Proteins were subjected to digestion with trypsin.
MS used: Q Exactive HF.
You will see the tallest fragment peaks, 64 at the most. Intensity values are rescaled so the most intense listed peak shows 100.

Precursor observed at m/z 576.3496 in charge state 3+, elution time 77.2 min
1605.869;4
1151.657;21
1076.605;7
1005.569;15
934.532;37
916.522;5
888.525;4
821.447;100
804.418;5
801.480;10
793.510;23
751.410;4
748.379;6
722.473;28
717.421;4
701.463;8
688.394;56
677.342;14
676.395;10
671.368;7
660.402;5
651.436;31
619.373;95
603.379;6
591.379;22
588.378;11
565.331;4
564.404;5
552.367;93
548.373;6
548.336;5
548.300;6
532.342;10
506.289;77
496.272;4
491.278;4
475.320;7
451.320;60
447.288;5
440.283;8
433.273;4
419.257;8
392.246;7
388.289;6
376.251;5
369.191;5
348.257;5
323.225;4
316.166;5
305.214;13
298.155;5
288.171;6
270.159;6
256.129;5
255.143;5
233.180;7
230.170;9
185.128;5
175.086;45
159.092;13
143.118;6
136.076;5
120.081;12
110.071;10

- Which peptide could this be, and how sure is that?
  [TMTpro]-SNIW[Oxidation]LAAVTK[TMTpro], 90%

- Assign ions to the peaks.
  821.447 b4 | 619.373 b3 | 552.367 y2 | 506.289 b2 | 451.320 y1 | 934.532 b5 | 651.436 y3 | 722.473 y4 | 793.510 y5 | 591.379 a3 | 1005.569 b6 | 305.214 cleaved tag | 159.092 immonium W | 392.246 b1 | 1076.605 b7 | 288.171 int IW[Oxidation]-CO | 804.418 b4-NH3 | 185.128 int LA | 916.522 b5-H2O | 316.166 int IW[Oxidation]

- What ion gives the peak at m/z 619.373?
  m/z 619.373 is identified as b3, representing the first 3 residues (SNI), charge 1+.

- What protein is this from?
  AP-2 complex subunit mu (Ap2m1, P84092), residues 61 to 70.